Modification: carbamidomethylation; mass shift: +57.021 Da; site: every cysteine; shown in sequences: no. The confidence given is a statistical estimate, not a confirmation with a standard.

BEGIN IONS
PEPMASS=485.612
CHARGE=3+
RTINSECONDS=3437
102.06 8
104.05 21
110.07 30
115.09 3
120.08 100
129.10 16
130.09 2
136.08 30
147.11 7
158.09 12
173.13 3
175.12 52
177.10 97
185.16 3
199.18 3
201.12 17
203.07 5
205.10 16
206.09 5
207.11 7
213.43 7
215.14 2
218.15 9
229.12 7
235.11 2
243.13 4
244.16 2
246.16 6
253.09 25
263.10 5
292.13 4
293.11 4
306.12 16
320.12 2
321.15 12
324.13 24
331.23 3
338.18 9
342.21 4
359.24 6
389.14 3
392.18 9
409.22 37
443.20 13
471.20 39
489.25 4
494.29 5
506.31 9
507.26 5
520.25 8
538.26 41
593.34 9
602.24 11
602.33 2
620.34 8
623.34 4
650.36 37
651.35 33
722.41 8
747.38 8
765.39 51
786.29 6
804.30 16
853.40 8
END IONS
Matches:
* KYQSIIVEYIAK - 0.90
Matched intensity: 13%
Neutral mass: 1453.814 Da
Assignments: 147.11 is y_1 | 218.15 is y_2 | 331.23 is y_3 | 494.29 is y_4 | 623.34 is y_5 | 722.41 is y_6 | 507.26 is b_4 | 620.34 is b_5 | 129.10 is y_1-H2O | 130.09 is y_1-NH3 | 201.12 is y_2-NH3 | 489.25 is b_4-H2O | 602.33 is b_5-H2O | 102.06 is immonium E | 136.08 is immonium Y
Further peaks fit a co-eluting peptide: HDAFMSDLEAYR, 3+, precursor 485.55. Ions: 175.12 is y_1 | 253.09 is b_2 | 324.13 is b_3 | 338.18 is y_2 | 409.22 is y_3 | 471.20 is b_4 | 538.26 is y_4 | 602.24 is b_5 | 804.30 is b_7 | 853.40 is y_7

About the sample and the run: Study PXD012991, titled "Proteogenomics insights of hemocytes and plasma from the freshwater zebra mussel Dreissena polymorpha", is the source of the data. Material from Dreissena polymorpha was analysed. The digest was prepared with trypsin. Source instrument: Q Exactive.